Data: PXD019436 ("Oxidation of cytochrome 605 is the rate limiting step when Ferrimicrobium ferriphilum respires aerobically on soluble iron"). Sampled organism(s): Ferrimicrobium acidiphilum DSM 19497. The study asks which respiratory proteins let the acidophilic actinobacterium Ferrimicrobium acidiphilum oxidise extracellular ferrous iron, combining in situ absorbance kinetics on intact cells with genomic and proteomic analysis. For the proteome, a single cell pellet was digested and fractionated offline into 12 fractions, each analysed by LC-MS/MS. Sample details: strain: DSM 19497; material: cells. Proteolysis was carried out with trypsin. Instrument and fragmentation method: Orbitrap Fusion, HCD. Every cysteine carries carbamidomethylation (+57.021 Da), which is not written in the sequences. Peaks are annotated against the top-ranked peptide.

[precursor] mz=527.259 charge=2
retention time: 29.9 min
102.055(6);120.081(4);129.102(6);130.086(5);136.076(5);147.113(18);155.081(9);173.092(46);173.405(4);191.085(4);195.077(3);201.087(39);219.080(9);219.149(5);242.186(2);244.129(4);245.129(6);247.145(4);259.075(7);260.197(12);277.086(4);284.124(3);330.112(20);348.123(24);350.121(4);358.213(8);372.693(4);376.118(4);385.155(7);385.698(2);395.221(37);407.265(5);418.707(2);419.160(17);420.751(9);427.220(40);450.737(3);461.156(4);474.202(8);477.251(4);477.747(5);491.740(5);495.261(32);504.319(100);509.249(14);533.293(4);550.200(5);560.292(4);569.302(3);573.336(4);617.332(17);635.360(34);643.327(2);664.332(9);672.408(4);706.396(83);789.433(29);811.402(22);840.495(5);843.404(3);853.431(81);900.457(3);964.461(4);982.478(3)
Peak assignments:
  504.32 y4
  706.40 y6
  853.43 y7
  173.09 a2
  427.22 y7(2+)
  201.09 b2
  395.22 y7-CH4SO(2+)
  635.36 y5
  495.26 p-CH4SO(2+)
  789.43 y7-CH4SO
  348.12 b3
  330.11 b3-H2O
  147.11 y1
  419.16 b4
  260.20 y2
  219.08 int(M[Oxidation]A)
  358.21 int(PFL)
  129.10 y1-H2O
  245.13 int(PF)
  491.74 y8(2+)
  550.20 b5
  130.09 y1-NH3
  407.27 y3
  350.12 int(M[Oxidation]AM)
  191.09 int(M[Oxidation]A-CO)
  277.09 int(Q[Deamidated]M[Oxidation])
  120.08 imm(F)
  284.12 b3-CH4SO
  843.40 b8-CH4SO
  982.48 y8
  418.71 y7-NH3(2+)
  242.19 y2-H2O
ID: AQ[Deamidated]M[Oxidation]AMPFLK
How sure: 0.99
Modifications: deamidation on Q2 and oxidation on M3
Calculated mass: 1052.5035 Da
Matched intensity: 78%
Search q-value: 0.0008
Protein: Uncharacterized protein (FEAC_18960, A0A0D8FVY4)
Protein positions: 554-562
Species: Ferrimicrobium acidiphilum
Observed mass: 1052.503 Da
Residues whose order the peaks leave open: none